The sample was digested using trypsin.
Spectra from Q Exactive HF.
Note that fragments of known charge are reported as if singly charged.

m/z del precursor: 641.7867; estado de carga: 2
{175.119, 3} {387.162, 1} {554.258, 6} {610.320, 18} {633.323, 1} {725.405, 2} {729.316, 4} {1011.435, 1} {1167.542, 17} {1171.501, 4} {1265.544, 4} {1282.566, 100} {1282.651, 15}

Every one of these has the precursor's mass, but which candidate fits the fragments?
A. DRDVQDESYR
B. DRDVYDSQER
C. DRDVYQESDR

DRDVQDESYR, candidate A. Matched b and y ion counts: 6 for A, 4 for B and 4 for C.

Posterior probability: 99%
Peak identities: 175.12 is y1; 387.16 is b3; 554.26 is y4; 729.32 is b6; 1011.44 is y8; 1167.54 is y9; 1282.57 is precursor